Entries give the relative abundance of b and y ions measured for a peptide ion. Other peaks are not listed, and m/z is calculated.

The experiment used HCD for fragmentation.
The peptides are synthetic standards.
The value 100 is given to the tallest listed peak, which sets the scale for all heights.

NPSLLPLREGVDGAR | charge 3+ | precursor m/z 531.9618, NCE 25
175.119: I = 2 <y1>
212.103: I = 10 <b2>
246.156: I = 1 <y2>
299.135: I = 2 <b3>
303.178: I = 5 <y3>
412.219: I = 2 <b4>
418.204: I = 2 <y4>
430.223: I = 1 <y8^2+>
486.765: I = 2 <y9^2+>
517.273: I = 1 <y5>
535.291: I = 100 <y10^2+>
574.294: I = 1 <y6>
591.833: I = 38 <y11^2+>
648.375: I = 49 <y12^2+>
691.891: I = 38 <y13^2+>
703.337: I = 1 <y7>
740.418: I = 5 <y14^2+>

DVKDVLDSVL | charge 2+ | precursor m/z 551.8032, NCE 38
132.102: I = 81 <y1>
215.103: I = 31 <b2>
231.170: I = 21 <y2>
335.692: I = 1 <b6^2+>
343.198: I = 37 <b3>
393.206: I = 3 <b7^2+>
436.722: I = 2 <b8^2+>
458.225: I = 82 <b4>
557.293: I = 100 <b5>
670.377: I = 41 <b6>
785.404: I = 39 <b7>
872.436: I = 22 <b8>
888.504: I = 2 <y8>
971.504: I = 1 <b9>

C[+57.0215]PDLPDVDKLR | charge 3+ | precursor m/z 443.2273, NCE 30
175.119: I = 39 <y1>
208.653: I = 3 <y3^2+>
258.091: I = 3 <b2>
266.166: I = 10 <y4^2+>
288.203: I = 12 <y2>
315.700: I = 20 <y5^2+>
373.118: I = 18 <b3>
416.298: I = 27 <y3>
421.740: I = 100 <y7^2+>
478.282: I = 21 <y8^2+>
486.202: I = 26 <b4>
531.325: I = 49 <y4>
535.796: I = 18 <y9^2+>
584.322: I = 21 <y10^2+>
630.393: I = 20 <y5>
698.281: I = 9 <b6>
745.420: I = 23 <y6>
842.473: I = 45 <y7>

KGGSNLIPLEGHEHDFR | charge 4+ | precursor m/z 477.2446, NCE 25
175.119: I = 1 <y1>
186.124: I = 1 <b2>
279.156: I = 2 <b6^2+>
322.187: I = 14 <y2>
335.698: I = 2 <b7^2+>
384.224: I = 1 <b8^2+>
412.863: I = 16 <y10^3+>
420.691: I = 1 <y6^2+>
437.214: I = 1 <y3>
444.220: I = 7 <b5>
449.202: I = 1 <y7^2+>
450.558: I = 1 <y11^3+>
513.723: I = 5 <y8^2+>
557.304: I = 55 <b6>
570.265: I = 4 <y9^2+>
574.273: I = 2 <y4>
618.791: I = 100 <y10^2+>
670.388: I = 6 <b7>
675.333: I = 1 <y11^2+>
703.316: I = 1 <y5>
840.375: I = 1 <y6>
897.396: I = 2 <y7>
1026.439: I = 2 <y8>
1139.523: I = 1 <y9>

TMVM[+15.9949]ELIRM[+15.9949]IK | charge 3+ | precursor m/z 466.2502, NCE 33
147.113: I = 39 <y1>
233.095: I = 30 <b2>
260.197: I = 13 <y2>
395.254: I = 4 <y6^2+>
459.776: I = 13 <y7^2+>
533.293: I = 75 <y8^2+>
563.333: I = 17 <y4>
582.828: I = 100 <y9^2+>
648.348: I = 24 <y10^2+>
676.417: I = 17 <y5>
789.502: I = 13 <y6>
918.544: I = 34 <y7>
1065.579: I = 5 <y8>

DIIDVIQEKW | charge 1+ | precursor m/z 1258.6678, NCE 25
333.192: I = 11 <y2>
457.229: I = 48 <b4>
462.235: I = 14 <y3>
556.298: I = 100 <b5>
590.293: I = 44 <y4>
669.382: I = 60 <b6>
703.377: I = 24 <y5>
797.440: I = 15 <b7>
802.446: I = 37 <y6>
917.473: I = 22 <y7>
926.483: I = 91 <b8>
1054.578: I = 41 <b9>

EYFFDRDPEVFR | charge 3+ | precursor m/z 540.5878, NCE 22
175.119: I = 1 <y1>
211.132: I = 1 <y3^2+>
293.113: I = 8 <b2>
322.187: I = 6 <y2>
324.179: I = 19 <y5^2+>
381.693: I = 1 <y6^2+>
421.256: I = 14 <y3>
440.182: I = 2 <b3>
459.743: I = 12 <y7^2+>
487.206: I = 1 <b7^2+>
517.257: I = 73 <y8^2+>
550.298: I = 5 <y4>
590.791: I = 100 <y9^2+>
600.254: I = 1 <b9^2+>
647.351: I = 12 <y5>
649.788: I = 1 <b10^2+>
664.325: I = 70 <y10^2+>
745.857: I = 3 <y11^2+>
762.378: I = 1 <y6>
973.405: I = 1 <b7>

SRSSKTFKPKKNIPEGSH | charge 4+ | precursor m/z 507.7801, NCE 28
156.077: I = 18 <y1>
243.109: I = 1 <y2>
263.616: I = 27 <y5^2+>
300.130: I = 5 <y3>
324.177: I = 3 <b6^2+>
418.204: I = 1 <b4>
425.923: I = 6 <b11^3+>
429.173: I = 4 <y4>
441.227: I = 2 <y8^2+>
461.759: I = 16 <b8^2+>
463.937: I = 10 <b12^3+>
494.940: I = 6 <y13^3+>
501.632: I = 100 <b13^3+>
526.226: I = 70 <y5>
533.982: I = 5 <b14^3+>
537.639: I = 25 <y14^3+>
546.299: I = 11 <b5>
553.801: I = 14 <y10^2+>
574.333: I = 3 <b10^2+>
576.997: I = 2 <b15^3+>
595.660: I = 1 <y16^3+>
596.004: I = 3 <b16^3+>
617.849: I = 3 <y11^2+>
625.015: I = 14 <b17^3+>
638.380: I = 4 <b11^2+>
639.310: I = 3 <y6>
691.383: I = 2 <y12^2+>
695.402: I = 3 <b12^2+>
741.907: I = 2 <y13^2+>
751.944: I = 17 <b13^2+>
794.416: I = 3 <b7>
922.510: I = 2 <b8>

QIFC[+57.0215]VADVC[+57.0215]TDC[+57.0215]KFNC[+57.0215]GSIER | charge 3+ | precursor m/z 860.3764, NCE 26
175.119: I = 8 <y1>
242.150: I = 20 <b2>
389.218: I = 12 <b3>
555.772: I = 3 <y9^2+>
561.299: I = 4 <y5>
635.787: I = 10 <y10^2+>
721.330: I = 7 <y6>
743.824: I = 8 <y12^2+>
823.840: I = 26 <y13^2+>
835.373: I = 10 <y7>
873.374: I = 26 <y14^2+>
930.887: I = 42 <y15^2+>
966.406: I = 100 <y16^2+>
982.441: I = 17 <y8>
1015.940: I = 52 <y17^2+>
1095.955: I = 49 <y18^2+>
1110.536: I = 3 <y9>
1169.490: I = 91 <y19^2+>
1226.032: I = 5 <y20^2+>
1270.567: I = 9 <y10>
1385.594: I = 4 <y11>
1486.641: I = 6 <y12>
1646.672: I = 7 <y13>